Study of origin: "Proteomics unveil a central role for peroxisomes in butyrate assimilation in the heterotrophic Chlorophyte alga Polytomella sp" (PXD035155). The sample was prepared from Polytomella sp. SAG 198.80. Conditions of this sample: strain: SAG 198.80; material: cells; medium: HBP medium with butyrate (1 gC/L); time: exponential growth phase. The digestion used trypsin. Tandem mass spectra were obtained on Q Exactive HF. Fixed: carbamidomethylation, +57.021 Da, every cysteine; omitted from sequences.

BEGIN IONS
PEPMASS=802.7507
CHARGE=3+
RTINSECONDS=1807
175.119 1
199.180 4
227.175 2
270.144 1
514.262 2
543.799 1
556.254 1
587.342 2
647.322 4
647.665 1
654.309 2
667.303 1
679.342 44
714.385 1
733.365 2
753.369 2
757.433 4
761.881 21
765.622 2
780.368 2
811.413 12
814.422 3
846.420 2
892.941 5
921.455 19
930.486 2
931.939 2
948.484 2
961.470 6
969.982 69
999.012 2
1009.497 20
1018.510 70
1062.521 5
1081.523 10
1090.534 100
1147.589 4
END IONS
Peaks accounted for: [(175.12, "y1"), (543.80, "y10^2"), (733.37, "y13^2"), (761.88, "y14^2"), (811.41, "y15^2"), (892.94, "y16^2"), (921.46, "y17^2"), (969.98, "y18^2"), (1018.51, "y19^2"), (1090.53, "y21^2"), (227.18, "b2"), (714.39, "y6-NH3"), (753.37, "y14-NH3^2"), (961.47, "y18-NH3^2"), (1009.50, "y19-H2O^2"), (1081.52, "y21-H2O^2"), (199.18, "a2"), (514.26, "internal-PPGYV")]
Peptide matches:
- LIGSPPGYVGYSEGGQLTEAVRR (0.90)
Elemental formula: C106H168N30O34; Precursor error: -1.5 ppm; Intensity explained: 80%; Bonds covered: 10 of 22; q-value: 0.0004; From protein: Clp R domain-containing protein (PPAR00522_LOCUS14104, A0A7S0V3A7); Residues the ladder does not order: G3-S4, Y11-E13, G14-R22